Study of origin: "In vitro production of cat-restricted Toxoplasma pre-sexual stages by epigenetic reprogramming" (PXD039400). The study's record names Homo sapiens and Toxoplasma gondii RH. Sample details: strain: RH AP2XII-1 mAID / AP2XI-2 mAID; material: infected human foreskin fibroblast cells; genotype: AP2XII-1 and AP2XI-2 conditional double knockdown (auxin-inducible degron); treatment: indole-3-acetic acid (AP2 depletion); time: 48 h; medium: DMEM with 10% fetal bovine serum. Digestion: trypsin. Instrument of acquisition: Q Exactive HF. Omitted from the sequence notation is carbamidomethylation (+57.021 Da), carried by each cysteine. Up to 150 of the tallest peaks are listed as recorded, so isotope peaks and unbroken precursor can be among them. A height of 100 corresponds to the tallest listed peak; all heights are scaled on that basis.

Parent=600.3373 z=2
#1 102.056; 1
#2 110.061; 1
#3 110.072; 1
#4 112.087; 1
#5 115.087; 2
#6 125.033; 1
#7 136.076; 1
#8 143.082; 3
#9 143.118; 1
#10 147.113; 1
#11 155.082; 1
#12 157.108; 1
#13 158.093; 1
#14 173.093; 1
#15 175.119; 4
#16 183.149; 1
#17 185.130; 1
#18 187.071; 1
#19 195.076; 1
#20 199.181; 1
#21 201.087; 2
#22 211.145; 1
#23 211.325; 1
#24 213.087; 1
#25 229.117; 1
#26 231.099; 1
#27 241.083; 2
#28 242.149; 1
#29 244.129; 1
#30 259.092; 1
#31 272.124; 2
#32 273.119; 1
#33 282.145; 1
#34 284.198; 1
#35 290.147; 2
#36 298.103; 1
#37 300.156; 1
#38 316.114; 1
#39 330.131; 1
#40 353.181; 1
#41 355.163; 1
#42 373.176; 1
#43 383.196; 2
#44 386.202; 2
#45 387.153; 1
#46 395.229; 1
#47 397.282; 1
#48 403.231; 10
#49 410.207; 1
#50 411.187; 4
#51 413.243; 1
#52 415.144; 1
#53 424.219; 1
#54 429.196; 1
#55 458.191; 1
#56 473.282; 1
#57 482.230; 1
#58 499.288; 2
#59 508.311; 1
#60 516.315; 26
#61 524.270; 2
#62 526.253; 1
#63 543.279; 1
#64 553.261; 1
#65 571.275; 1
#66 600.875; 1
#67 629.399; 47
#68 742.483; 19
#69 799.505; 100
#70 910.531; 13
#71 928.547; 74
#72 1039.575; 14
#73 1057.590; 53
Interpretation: AAEEGLLLLDR
How sure: very high, 99%
Other candidates: none
Explained intensity: 95% | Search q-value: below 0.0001 | Protein's organism: Toxoplasma gondii | Precursor neutral mass: 1198.660 Da | Stretches of unproven order: none
Assignments:
imm E	102.056
imm R-NH3	112.087
a2+	115.087
b2+	143.082
y1-H2O+	157.108
y1-NH3+	158.093
int(AE-CO)	173.093
y1+	175.119
int(EG)	187.071
int(AE)	201.087
int(LD)	229.117
int(EE-CO)	231.099
int(EE-H2O)	241.083
a3+	244.129
int(EE)	259.092
b3+	272.124
y2-NH3+	273.119
int(EGL-H2O)	282.145
int(GLL)	284.198
y2+	290.147
int(EEG-H2O)	298.103
int(EGL)	300.156
int(EEG)	316.114
int(AEE)	330.131
y3-NH3+	386.202
int(AEEG)	387.153
int(GLLL)	397.282
y3+	403.231
int(EGLL)	413.243
int(EEGL)	429.196
b5+	458.191
y4-NH3+	499.288
y4+	516.315
a6+	543.279
b6-H2O+	553.261
b6+	571.275
y5+	629.399
y6+	742.483
y7+	799.505
b9+	910.531
y8+	928.547
y9-H2O+	1039.575
y9+	1057.590